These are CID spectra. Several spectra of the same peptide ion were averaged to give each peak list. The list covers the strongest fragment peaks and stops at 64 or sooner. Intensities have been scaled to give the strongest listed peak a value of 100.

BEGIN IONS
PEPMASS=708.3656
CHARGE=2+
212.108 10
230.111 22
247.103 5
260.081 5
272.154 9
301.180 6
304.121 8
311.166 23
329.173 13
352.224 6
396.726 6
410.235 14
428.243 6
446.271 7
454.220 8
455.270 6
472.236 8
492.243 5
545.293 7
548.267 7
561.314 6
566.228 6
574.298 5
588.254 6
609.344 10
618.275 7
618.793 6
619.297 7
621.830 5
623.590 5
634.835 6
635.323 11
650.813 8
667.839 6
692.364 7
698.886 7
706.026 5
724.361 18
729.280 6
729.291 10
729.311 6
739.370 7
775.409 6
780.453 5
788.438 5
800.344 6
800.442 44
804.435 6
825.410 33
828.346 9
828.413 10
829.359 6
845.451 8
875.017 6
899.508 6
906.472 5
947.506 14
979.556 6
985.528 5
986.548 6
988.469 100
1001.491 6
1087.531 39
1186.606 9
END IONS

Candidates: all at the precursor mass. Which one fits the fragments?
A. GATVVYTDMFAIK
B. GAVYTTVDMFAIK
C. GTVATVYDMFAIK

A.

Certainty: 0.99
Annotation: 230.111 b3; 272.154 internal ATV; 301.180 a4; 311.166 b4-H2O; 329.173 b4; 410.235 b5-H2O; 428.243 b5; 609.344 y5; 635.323 y11-H2O^2; 692.364 b7; 724.361 y6; 825.410 y7; 988.469 y8; 1087.531 y9; 1186.606 y10